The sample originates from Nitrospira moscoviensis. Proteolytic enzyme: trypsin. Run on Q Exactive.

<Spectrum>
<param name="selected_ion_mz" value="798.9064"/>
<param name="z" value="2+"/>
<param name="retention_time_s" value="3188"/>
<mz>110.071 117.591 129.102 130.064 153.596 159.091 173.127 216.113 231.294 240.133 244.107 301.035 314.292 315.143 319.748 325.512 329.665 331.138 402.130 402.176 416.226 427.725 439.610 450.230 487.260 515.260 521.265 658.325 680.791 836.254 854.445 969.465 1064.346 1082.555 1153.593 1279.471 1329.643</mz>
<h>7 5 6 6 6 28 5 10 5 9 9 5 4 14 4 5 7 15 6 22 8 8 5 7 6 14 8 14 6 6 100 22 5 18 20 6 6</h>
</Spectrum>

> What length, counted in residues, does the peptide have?
15 residues.

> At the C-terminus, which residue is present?
Arginine, R.

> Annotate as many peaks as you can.
imm H (110.071); imm W (159.091); a(2) (173.127); internal-GW-CO (216.113); b(3)-H2O (240.133); internal-GW (244.107); internal-GWA (315.143); internal-SGW (331.138); internal-SGWA (402.176); y(8) 2+ (427.725); y(4) (450.230); b(5) (515.260); y(5) (521.265); y(6) (658.325); y(8) (854.445); y(9) (969.465); y(10) (1082.555); y(11) (1153.593)

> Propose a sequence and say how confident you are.
LSGWAIDPVHATSSR 0.99

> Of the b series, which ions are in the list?
b5.